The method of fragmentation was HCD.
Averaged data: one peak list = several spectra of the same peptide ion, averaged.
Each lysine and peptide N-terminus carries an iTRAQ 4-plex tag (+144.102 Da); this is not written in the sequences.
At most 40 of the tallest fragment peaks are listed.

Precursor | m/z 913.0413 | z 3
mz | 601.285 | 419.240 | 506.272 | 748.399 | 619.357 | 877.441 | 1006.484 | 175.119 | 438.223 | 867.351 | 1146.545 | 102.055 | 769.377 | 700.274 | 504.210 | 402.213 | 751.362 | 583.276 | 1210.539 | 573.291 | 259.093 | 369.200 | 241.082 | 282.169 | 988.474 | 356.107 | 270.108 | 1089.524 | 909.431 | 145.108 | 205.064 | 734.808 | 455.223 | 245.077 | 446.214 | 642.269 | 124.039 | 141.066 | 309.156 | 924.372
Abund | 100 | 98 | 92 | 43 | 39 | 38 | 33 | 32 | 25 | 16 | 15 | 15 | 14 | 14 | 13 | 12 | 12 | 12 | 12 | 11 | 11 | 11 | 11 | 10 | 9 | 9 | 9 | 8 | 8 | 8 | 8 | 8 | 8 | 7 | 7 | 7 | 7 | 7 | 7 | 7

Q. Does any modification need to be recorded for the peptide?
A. Yes, it bears phosphorylation on S3 and oxidation on M14.

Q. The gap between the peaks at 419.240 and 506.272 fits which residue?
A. Gap: 87.032 | Match: serine (S) | Residue mass: 87.032

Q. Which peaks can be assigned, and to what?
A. 601.285 = b4-98; 419.240 = y3; 506.272 = y4; 748.399 = y6; 619.357 = y5; 877.441 = y7; 1006.484 = y8; 175.119 = y1; 438.223 = b3-98; 867.351 = b6; 1146.545 = y10-64; 102.055 = imm E; 769.377 = b6-98; 504.210 = b8-18^2+; 402.213 = y3-17; 1210.539 = y10; 259.093 = internal-EE; 369.200 = b2; 241.082 = internal-EE-18; 282.169 = b1; 988.474 = y8-18; 1089.524 = y9-64; 145.108 = tag ion; 205.064 = internal-GM(+15.99); 245.077 = internal-ED; 924.372 = b7

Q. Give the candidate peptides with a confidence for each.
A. HSS(+79.97)YPAGTEEDEGM(+15.99)EEELSPFR 90% or HS(+79.97)SYPAGTEEDEGM(+15.99)EEELSPFR 10%
Same sequence; the site is what is uncertain.

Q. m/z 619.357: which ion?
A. Ion: y5. m/z: 619.357. Corresponds to the last 5 residues (LSPFR), charge 1+.

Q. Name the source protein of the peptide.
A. Bcl2-associated agonist of cell death (Bad, Q61337), residues 110 to 131.

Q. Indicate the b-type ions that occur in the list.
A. b1, b2, b6 and b7.

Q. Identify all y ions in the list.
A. y1, y3, y4, y5, y6, y7, y8 and y10.